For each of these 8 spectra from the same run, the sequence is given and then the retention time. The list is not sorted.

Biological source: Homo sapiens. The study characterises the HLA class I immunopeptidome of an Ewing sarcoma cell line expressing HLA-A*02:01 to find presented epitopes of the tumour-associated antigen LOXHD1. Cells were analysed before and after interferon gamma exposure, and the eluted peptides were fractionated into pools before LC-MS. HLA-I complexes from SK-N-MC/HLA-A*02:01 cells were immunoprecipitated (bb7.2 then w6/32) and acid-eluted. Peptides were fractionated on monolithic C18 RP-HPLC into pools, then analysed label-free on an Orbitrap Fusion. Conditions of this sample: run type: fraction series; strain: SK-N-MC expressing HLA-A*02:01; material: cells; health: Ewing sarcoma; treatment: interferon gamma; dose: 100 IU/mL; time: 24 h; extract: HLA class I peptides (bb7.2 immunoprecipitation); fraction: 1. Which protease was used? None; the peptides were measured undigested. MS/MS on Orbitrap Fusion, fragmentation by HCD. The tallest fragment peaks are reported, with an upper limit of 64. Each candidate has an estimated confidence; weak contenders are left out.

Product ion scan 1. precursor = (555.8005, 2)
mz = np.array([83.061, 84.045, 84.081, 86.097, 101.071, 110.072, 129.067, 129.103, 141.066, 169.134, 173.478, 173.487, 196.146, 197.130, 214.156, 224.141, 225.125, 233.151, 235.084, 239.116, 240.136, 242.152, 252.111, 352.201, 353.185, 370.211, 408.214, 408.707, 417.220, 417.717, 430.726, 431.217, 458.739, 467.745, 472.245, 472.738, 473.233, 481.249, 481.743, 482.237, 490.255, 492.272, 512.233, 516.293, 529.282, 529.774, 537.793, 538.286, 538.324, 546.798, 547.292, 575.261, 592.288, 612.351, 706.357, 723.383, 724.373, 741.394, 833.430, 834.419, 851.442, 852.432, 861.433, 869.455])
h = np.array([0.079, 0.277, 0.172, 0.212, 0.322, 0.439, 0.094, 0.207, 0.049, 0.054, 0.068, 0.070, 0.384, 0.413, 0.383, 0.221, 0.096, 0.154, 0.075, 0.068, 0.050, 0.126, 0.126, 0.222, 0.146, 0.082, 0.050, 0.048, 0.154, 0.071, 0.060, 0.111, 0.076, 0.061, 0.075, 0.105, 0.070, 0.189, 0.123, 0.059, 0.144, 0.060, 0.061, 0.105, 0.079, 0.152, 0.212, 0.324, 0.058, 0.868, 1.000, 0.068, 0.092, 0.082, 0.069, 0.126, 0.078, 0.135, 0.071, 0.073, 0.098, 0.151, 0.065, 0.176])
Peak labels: 233.151 (y2), 612.351 (y5), 869.455 (y7), 242.152 (b2), 370.211 (b3), 741.394 (b6), 490.255 (b8^2), 851.442 (y7-18), 852.432 (y7-17), 224.141 (b2-18), 225.125 (b2-17), 352.201 (b3-18), 353.185 (b3-17), 481.249 (b4-18), 723.383 (b6-18), 724.373 (b6-17), 861.433 (b7-17), 430.726 (b7-18^2), 431.217 (b7-17^2), 481.743 (b8-17^2), 101.071 (a1), 214.156 (a2), 546.798 (parent-18^2), 547.292 (parent-17^2), 239.116 (int HT), 252.111 (int NH), 84.045 (imm. E-18), 84.081 (imm. K-17), 86.097 (imm. L/I), 110.072 (imm. H)
First choice: QLQEKNHTL (very strong, 98%)
RT (min): 23.1

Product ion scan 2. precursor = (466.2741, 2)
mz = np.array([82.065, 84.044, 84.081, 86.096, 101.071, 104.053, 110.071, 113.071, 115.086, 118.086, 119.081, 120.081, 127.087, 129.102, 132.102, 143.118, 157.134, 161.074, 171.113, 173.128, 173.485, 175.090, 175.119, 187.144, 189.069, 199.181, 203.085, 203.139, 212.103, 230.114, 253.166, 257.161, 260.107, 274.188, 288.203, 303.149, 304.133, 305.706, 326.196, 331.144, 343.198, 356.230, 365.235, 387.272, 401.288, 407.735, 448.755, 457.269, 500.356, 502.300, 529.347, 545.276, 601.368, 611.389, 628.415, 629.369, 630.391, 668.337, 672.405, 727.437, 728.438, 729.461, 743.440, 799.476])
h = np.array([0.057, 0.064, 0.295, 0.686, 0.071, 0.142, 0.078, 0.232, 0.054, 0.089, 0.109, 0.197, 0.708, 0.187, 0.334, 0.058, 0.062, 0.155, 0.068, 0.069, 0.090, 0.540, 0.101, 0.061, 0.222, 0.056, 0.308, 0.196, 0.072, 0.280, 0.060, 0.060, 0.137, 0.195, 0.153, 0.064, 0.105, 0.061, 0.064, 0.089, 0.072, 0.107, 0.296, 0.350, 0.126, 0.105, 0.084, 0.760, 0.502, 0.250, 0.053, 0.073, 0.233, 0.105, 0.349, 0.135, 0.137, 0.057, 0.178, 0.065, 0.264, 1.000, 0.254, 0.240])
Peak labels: 118.086 (y1), 274.188 (y2), 387.272 (y3), 500.356 (y4), 628.415 (y5), 729.461 (y6), 365.235 (y6^2), 203.085 (b2), 304.133 (b3), 545.276 (b5), 407.735 (b7^2), 257.161 (y2-17), 611.389 (y5-17), 356.230 (y6-18^2), 175.090 (a2), 457.269 (parent-18^2), 212.103 (int TQ-18), 230.114 (int TQ), 343.198 (int TQI), 84.044 (imm. Q-17), 86.096 (imm. L/I), 101.071 (imm. Q), 104.053 (imm. M)
First choice: AMTQIIRV (very strong, 99%)
Likely interfering peptide: GMAAVVDRI (2+), giving 132.102 (y1), 189.069 (b2), 260.107 (b3), 288.203 (y2), 331.144 (b4), 502.300 (y4), 601.368 (y5), 672.405 (y6), 743.440 (y7)
RT (min): 57.5

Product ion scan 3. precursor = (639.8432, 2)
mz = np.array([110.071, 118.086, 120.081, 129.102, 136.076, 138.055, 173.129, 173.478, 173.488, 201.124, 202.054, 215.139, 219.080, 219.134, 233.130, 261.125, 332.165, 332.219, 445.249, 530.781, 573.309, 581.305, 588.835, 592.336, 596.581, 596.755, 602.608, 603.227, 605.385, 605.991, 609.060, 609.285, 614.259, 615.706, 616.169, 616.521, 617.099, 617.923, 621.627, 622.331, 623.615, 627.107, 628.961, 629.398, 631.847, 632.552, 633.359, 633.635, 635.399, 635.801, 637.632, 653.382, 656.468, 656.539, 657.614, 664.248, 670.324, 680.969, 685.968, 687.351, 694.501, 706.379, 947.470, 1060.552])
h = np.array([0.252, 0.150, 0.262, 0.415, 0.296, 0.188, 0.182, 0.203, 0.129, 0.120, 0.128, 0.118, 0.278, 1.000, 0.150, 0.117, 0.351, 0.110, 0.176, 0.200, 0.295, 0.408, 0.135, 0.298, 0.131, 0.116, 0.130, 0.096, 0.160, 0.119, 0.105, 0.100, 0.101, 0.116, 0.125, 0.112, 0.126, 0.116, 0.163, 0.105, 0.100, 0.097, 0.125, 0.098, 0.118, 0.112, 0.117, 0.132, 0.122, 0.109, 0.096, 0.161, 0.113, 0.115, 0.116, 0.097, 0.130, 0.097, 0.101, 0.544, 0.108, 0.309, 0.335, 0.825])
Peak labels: 118.086 (y1), 219.134 (y2), 332.219 (y3), 592.336 (y5), 706.379 (y6), 219.080 (b2), 332.165 (b3), 445.249 (b4), 573.309 (b5), 687.351 (b6), 947.470 (b8), 1060.552 (b9), 201.124 (y2-18), 670.324 (b6-17), 215.139 (int IT), 261.125 (int M[+15.9949]L), 136.076 (imm. Y)
First choice: AM[+15.9949]LLQNPYITV (very strong, 99%)
RT (min): 90.1

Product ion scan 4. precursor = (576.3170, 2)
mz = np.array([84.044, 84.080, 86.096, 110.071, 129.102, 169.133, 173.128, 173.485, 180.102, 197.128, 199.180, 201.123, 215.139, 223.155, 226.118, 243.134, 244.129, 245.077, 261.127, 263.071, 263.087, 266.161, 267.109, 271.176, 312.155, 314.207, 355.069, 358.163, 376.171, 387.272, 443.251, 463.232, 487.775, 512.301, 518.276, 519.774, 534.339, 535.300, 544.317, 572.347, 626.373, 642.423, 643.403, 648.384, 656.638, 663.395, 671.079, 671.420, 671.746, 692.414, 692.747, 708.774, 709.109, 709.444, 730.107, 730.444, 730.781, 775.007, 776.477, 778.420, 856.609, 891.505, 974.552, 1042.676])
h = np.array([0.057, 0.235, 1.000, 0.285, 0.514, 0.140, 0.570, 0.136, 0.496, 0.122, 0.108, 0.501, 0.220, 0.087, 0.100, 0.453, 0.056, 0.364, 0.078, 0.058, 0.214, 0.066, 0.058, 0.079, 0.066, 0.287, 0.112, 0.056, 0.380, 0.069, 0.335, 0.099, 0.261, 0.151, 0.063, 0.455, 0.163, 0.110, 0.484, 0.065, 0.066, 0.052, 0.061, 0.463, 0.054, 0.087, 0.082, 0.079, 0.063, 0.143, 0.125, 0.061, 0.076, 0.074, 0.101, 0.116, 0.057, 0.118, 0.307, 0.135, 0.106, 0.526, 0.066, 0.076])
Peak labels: 387.272 (y3), 534.339 (y4), 648.384 (y5), 776.477 (y6), 891.505 (y7), 519.774 (y8^2), 261.127 (b2), 271.176 (y2-17), 487.775 (y8-64^2), 197.128 (b2-64), 312.155 (b3-64), 544.317 (parent-64^2), 84.080 (imm. K-17), 86.096 (imm. L/I)
First choice: LM[+15.9949]DKNFVRI (very strong, 99%)
RT (min): 45.9

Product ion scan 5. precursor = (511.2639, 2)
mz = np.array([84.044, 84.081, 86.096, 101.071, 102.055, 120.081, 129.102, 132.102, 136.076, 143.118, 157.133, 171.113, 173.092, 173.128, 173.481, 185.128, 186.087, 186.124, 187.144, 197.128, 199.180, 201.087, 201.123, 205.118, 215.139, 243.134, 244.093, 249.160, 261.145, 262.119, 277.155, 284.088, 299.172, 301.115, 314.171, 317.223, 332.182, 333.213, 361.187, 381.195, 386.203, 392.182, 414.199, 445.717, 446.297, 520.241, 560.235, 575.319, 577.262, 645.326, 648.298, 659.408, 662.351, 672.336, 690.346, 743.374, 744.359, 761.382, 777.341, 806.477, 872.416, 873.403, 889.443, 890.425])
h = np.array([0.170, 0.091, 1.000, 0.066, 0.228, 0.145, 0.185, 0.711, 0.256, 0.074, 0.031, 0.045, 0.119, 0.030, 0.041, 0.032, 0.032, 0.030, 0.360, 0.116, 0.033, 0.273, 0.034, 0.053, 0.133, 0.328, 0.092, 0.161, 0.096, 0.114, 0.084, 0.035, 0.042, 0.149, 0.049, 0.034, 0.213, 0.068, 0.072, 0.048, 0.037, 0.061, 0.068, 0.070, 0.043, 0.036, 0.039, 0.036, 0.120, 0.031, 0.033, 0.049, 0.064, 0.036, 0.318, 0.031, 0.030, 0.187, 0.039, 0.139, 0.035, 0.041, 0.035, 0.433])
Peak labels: 132.102 (y1), 261.145 (y2), 332.182 (y3), 277.155 (b2), 392.182 (b3), 520.241 (b4), 577.262 (b5), 690.346 (b6), 761.382 (b7), 890.425 (b8), 243.134 (y2-18), 314.171 (y3-18), 560.235 (b5-17), 672.336 (b6-18), 743.374 (b7-18), 744.359 (b7-17), 872.416 (b8-18), 873.403 (b8-17), 249.160 (a2), 662.351 (a6), 143.118 (int GI-28), 157.133 (int IA-28), 171.113 (int GI), 173.092 (int AE-28), 185.128 (int IA), 186.087 (int QG), 201.087 (int AE), 244.093 (int DQ), 299.172 (int QGI), 301.115 (int DQG), 414.199 (int IDQG), 84.044 (imm. E-18), 86.096 (imm. L/I), 101.071 (imm. Q), 102.055 (imm. E), 136.076 (imm. Y)
First choice: YIDQGIAEL (very strong, 99%)
Likely interfering peptide: TLFNVIKSV (2+), giving 205.118 (y2), 215.139 (b2), 333.213 (y3), 446.297 (y4), 575.319 (b5), 659.408 (y6), 806.477 (y7)
RT (min): 77.6

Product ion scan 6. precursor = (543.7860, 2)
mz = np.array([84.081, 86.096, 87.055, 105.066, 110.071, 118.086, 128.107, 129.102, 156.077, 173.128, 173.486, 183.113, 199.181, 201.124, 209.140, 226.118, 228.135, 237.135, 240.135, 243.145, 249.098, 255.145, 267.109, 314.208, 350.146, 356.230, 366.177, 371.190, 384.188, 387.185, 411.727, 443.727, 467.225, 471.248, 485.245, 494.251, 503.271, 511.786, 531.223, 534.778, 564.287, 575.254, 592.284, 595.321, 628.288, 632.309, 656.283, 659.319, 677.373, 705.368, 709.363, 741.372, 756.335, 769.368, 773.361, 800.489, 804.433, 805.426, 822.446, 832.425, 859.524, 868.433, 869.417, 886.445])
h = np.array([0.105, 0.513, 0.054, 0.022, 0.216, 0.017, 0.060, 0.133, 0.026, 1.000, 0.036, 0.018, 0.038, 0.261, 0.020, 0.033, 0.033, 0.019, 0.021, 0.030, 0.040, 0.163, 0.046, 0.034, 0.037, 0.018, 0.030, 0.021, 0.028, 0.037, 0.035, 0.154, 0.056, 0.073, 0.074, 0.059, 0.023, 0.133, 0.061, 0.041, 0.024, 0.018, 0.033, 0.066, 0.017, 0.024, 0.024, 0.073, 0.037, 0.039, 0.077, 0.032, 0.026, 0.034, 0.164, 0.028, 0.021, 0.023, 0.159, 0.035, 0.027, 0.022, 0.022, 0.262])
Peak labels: 118.086 (y1), 255.145 (y2), 384.188 (y3), 531.223 (y4), 659.319 (y5), 773.361 (y6), 387.185 (y6^2), 886.445 (y7), 443.727 (y7^2), 201.124 (b2), 314.208 (b3), 832.425 (b7), 485.245 (b8^2), 237.135 (y2-18), 366.177 (y3-18), 467.225 (y4-64), 595.321 (y5-64), 709.363 (y6-64), 756.335 (y6-17), 822.446 (y7-64), 868.433 (y7-18), 869.417 (y7-17), 411.727 (y7-64^2), 183.113 (b2-18), 173.128 (a2), 804.433 (a7), 511.786 (parent-64^2), 534.778 (parent-18^2), 228.135 (int LN), 243.145 (int NK), 249.098 (int EH-18), 267.109 (int EH), 356.230 (int LNK), 84.081 (imm. K-17), 86.096 (imm. L/I), 87.055 (imm. N), 110.071 (imm. H)
First choice: SILNKM[+15.9949]EHV (very strong, 99%)
RT (min): 30.2

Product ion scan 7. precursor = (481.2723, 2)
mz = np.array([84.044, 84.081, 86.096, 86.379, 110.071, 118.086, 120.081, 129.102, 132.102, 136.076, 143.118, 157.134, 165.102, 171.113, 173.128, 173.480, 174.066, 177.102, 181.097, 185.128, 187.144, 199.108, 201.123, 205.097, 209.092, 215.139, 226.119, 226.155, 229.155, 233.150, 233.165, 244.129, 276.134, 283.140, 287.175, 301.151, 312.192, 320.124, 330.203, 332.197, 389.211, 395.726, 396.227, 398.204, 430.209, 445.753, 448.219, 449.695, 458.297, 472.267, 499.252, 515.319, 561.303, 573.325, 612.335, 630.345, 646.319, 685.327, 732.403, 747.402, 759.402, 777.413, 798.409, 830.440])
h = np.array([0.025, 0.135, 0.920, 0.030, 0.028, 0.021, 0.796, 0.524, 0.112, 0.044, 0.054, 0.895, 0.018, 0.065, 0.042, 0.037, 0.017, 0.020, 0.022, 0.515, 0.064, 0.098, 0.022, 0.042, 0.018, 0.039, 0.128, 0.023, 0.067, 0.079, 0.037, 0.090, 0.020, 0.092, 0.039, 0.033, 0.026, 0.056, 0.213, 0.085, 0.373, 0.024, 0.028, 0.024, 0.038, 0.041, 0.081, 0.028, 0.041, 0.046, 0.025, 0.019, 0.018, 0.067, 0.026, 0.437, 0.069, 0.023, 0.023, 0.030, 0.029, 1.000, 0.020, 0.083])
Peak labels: 132.102 (y1), 233.150 (y2), 330.203 (y3), 458.297 (y4), 573.325 (y5), 630.345 (y6), 777.413 (y7), 445.753 (y8^2), 185.128 (b2), 332.197 (b3), 830.440 (b8), 215.139 (y2-18), 312.192 (y3-18), 612.335 (y6-18), 759.402 (y7-18), 157.134 (a2), 472.267 (parent-18^2), 171.113 (int PT-28), 177.102 (int FG-28), 181.097 (int PT-18), 199.108 (int PT), 205.097 (int FG), 226.155 (int KP), 244.129 (int DK), 301.151 (int GDK), 320.124 (int FGD), 398.204 (int GDKP), 448.219 (int FGDK), 84.081 (imm. K-17), 86.096 (imm. L/I), 120.081 (imm. F)
First choice: ALFGDKPTI (very strong, 99%)
RT (min): 62.5

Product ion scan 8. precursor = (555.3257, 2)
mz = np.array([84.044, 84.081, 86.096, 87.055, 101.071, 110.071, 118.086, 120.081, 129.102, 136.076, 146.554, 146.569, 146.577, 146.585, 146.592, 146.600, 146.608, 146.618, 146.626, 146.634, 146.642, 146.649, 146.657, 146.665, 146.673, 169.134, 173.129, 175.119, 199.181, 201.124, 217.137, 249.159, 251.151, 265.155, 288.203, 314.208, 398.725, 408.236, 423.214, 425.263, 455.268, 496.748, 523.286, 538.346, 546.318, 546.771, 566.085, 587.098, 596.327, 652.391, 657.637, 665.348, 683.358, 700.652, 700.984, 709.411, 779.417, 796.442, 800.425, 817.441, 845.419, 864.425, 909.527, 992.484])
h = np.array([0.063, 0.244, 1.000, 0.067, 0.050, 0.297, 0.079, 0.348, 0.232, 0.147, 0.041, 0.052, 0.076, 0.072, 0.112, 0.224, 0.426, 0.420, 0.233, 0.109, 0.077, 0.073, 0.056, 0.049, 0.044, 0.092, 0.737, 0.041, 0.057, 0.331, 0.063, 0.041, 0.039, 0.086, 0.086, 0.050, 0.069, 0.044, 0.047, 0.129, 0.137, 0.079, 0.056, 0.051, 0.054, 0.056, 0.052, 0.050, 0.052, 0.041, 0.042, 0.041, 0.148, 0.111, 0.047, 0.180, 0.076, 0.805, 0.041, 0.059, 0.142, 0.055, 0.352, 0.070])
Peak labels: 288.203 (y2), 425.263 (y3), 538.346 (y4), 652.391 (y5), 709.411 (y6), 796.442 (y7), 398.725 (y7^2), 909.527 (y8), 455.268 (y8^2), 201.124 (b2), 314.208 (b3), 408.236 (y3-17), 779.417 (y7-17), 173.129 (a2), 546.318 (parent-18^2), 251.151 (int LH), 86.096 (imm. L/I), 87.055 (imm. N), 110.071 (imm. H)
First choice: SLISGNLHRI (very strong, 99%)
RT (min): 49.7